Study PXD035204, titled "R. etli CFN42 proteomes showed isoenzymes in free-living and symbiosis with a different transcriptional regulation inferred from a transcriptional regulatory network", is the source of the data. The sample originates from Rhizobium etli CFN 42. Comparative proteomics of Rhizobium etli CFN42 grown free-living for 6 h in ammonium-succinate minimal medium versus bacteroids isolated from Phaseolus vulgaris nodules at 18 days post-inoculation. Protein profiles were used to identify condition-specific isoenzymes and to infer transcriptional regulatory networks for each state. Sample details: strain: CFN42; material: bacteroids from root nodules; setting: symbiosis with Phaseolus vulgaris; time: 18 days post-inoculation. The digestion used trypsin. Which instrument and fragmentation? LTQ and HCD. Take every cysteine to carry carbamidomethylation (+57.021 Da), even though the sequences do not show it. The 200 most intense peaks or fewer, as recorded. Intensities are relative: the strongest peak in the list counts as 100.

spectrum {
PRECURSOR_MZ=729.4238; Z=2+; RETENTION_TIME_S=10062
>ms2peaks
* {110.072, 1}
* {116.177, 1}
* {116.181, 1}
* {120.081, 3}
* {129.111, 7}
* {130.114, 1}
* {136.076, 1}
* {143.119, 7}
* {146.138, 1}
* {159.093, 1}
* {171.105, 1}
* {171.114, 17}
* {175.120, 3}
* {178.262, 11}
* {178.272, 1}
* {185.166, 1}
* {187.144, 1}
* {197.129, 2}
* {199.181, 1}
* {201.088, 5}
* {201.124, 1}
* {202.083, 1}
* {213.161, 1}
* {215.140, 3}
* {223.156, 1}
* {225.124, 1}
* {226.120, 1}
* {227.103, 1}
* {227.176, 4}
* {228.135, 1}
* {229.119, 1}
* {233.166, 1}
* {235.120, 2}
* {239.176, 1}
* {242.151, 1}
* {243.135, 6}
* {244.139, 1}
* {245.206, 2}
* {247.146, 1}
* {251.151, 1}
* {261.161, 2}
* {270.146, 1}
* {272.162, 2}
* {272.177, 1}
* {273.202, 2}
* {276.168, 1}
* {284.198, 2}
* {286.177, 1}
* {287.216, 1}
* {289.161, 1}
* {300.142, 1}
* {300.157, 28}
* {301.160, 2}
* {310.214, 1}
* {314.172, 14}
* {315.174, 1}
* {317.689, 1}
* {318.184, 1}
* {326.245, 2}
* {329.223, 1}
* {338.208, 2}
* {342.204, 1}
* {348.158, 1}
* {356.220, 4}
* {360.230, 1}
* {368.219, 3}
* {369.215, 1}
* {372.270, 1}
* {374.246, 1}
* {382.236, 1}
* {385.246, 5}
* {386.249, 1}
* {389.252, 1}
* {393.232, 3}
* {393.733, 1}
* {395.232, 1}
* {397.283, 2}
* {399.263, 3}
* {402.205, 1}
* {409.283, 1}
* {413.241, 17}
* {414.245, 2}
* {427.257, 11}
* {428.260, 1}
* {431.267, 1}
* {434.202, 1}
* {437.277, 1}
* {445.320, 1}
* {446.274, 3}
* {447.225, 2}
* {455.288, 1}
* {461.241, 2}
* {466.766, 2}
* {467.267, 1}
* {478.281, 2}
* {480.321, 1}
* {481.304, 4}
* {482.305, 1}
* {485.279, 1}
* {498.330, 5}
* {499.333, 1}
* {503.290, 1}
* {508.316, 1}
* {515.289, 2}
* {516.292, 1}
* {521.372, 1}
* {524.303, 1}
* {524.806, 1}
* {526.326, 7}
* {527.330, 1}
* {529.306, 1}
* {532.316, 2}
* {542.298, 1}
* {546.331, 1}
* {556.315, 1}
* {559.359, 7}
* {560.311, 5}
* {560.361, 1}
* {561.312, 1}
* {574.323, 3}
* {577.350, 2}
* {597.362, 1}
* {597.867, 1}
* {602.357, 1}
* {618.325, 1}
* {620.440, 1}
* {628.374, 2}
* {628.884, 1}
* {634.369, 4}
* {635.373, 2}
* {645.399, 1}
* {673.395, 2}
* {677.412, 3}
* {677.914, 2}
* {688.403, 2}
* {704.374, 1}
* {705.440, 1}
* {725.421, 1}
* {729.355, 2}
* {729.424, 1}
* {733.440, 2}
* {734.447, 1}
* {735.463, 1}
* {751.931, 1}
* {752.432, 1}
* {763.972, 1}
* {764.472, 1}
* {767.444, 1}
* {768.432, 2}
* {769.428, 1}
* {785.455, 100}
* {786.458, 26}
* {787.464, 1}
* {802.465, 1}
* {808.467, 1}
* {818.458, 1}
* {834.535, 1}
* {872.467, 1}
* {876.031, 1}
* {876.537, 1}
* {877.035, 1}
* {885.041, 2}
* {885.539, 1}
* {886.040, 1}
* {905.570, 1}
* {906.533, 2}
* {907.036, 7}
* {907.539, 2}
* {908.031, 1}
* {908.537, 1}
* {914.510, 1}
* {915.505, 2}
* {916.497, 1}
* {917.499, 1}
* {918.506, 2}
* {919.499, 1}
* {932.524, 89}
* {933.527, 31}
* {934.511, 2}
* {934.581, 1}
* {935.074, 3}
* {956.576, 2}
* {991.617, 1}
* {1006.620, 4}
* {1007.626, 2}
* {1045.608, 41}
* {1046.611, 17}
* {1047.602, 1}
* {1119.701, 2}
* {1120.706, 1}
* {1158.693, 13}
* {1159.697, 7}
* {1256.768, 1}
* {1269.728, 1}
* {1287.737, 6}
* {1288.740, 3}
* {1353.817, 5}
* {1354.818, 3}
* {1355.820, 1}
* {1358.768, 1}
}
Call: VAELLFPELGITR, probability 99%
Molecular formula: C68H112N16O19
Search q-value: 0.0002
Species: Rhizobium etli
Precursor neutral mass: 1456.833 Da
Interpreted peaks:
immonium F 120.08
a2 143.12
b2 171.11
y1 175.12
IT-CO internal 187.14
IT-H2O internal 197.13
LL-CO internal 199.18
AE internal 201.09
IT internal 215.14
EL-H2O internal 225.12
PE internal 227.10
LL internal 227.18
LF-CO internal 233.17
EL internal 243.14
EL internal 13C 244.14
LF internal 261.16
a3 272.16
y2 276.17
LGI internal 284.20
b3 300.16
b3 13C 301.16
AEL internal 314.17
AEL internal 13C 315.17
ELL-H2O internal 338.21
ELL internal 356.22
LLF internal 374.25
a4 385.25
a4 13C 386.25
y3 389.25
y7++ 393.23
y7++ 13C 393.73
b4-H2O 395.23
b4 413.24
b4 13C 414.25
AELL internal 427.26
y4-H2O 428.26
y4 446.27
y8++ 466.77
y8++ 13C 467.27
a5 498.33
a5 13C 499.33
ELLF internal 503.29
b5-H2O 508.32
b5 526.33
b5 13C 527.33
y5 559.36
y5 13C 560.36
a6 645.40
b6 673.40
y6 688.40
parent++ 729.42
b7-H2O 752.43
y7-H2O 767.44
y7-NH3 768.43
y7 785.46
y7 13C 786.46
y7 13C2 787.46
y8-H2O 914.51
y8-NH3 915.51
y8 932.52
y8 13C 933.53
y9 1045.61
y9 13C 1046.61
y10 1158.69
y10 13C 1159.70
y11-H2O 1269.73
y11 1287.74
y11 13C 1288.74
y12 1358.77